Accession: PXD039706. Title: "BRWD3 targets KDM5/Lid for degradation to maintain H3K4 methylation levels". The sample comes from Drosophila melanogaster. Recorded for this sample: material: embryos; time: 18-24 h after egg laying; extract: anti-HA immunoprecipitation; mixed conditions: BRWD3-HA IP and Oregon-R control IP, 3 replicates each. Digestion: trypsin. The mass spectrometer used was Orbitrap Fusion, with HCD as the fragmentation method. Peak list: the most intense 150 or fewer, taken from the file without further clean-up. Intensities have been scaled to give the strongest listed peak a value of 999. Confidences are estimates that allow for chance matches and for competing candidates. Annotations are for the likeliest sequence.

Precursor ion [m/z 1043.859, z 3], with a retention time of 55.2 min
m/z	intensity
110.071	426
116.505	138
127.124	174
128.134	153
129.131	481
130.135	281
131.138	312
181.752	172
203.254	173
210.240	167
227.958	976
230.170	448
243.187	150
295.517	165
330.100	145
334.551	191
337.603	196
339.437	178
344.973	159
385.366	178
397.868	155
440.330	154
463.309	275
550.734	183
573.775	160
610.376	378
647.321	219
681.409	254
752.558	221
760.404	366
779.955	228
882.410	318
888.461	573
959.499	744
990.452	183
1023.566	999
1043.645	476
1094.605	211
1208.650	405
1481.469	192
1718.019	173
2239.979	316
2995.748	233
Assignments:
463.309 → y2 +SK(tmt)
610.376 → y3 +F
681.409 → y4 +A
1023.566 → y8
1094.605 → y9 +A
1208.650 → y10 +N
647.321 → b4
760.404 → b5 +L
888.461 → b6 +Q
959.499 → b7 +A
110.071 → imm H
230.170 → intact tag
127.124 → tag reporter
128.134 → tag reporter
129.131 → tag reporter
130.135 → tag reporter
131.138 → tag reporter
Assignment: (tmt)-SSENLQAPDNANNSHLNAPSSAAFSK(tmt), 90%
Modifications: a TMT 6/10/11-plex tag on the N-terminus and a TMT 6/10/11-plex tag on K26
Formula: C126[13C]8H211N37[15N]2O47
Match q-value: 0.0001
Residues whose order the peaks leave open: S1-N4, P8-L16, P19-A22, S25-K26